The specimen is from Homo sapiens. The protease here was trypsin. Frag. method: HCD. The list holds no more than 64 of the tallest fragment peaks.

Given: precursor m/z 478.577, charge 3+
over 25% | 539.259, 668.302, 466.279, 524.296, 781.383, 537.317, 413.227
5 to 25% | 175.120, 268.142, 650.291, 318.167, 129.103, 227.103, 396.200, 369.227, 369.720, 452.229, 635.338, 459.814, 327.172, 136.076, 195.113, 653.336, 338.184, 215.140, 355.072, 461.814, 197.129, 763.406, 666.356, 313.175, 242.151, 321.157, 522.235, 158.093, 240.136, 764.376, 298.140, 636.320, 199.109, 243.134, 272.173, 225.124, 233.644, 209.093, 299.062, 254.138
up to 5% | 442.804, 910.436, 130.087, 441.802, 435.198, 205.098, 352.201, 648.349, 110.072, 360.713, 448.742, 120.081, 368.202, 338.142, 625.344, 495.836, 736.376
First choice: (pyro)-QRQKELESNYR - 99%
Elemental formula: C60H96N20O21
Theoretical neutral mass: 1432.7059 Da
Matched intensity: 56%
Taxon: Homo sapiens
Measured neutral mass: 1432.709 Da
Order taken from the database: Q1-R2
Annotated peaks: 175.120 is y1, 338.184 is y2, 452.229 is y3, 539.259 is y4, 668.302 is y5, 781.383 is y6, 910.436 is y7, 268.142 is b2, 396.200 is b3, 524.296 is b4, 653.336 is b5, 327.172 is b5(2+), 158.093 is y1-NH3, 321.157 is y2-NH3, 435.198 is y3-NH3, 522.235 is y4-NH3, 650.291 is y5-H2O, 254.138 is b4-NH3(2+), 636.320 is b5-NH3, 318.167 is b5-H2O(2+), 368.202 is a3, 625.344 is a5, 215.140 is internal EL-CO, 225.124 is internal EL-H2O, 243.134 is internal EL, 136.076 is imm. Y
Likely co-fragmented peptide: LQSSQEPEAPPPR/3 at m/z 479.24, with 242.151 is b2, 272.173 is y2, 369.227 is y3, 466.279 is y4, 537.317 is y5, 666.356 is y6